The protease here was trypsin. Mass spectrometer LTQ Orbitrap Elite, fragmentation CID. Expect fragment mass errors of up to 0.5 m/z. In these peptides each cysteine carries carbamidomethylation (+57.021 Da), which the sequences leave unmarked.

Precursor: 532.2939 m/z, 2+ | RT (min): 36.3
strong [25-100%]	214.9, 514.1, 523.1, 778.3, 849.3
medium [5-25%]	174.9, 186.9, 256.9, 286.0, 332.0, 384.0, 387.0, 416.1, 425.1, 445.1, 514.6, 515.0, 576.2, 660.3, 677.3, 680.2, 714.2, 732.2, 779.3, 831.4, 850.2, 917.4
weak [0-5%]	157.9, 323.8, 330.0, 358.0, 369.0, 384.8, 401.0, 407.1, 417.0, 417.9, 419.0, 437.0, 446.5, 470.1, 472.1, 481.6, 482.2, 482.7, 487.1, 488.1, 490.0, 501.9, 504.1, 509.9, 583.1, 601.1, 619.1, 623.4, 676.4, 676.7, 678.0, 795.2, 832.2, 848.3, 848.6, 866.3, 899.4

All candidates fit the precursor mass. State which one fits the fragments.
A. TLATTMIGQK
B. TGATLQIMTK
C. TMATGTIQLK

A - TLATTMIGQK. Number of matched b and y ions: 15 for A, 3 for B and 6 for C.

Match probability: 99%
Assigned peaks: a2 at 186.9; b2 at 214.9; b3 at 286.0; y3 at 332.0; b4-H2O at 369.0; b4 at 387.0; y4 at 445.1; b5-H2O at 470.1; parent-H2O^2 at 523.1; y5 at 576.2; b6-H2O at 601.1; b6 at 619.1; y6-NH3 at 660.3; y6 at 677.3; b7-H2O at 714.2; b7 at 732.2; y7 at 778.3; y7+i at 779.3; y8-H2O at 831.4; y8 at 849.3; y8+i at 850.2; b9-H2O at 899.4; b9 at 917.4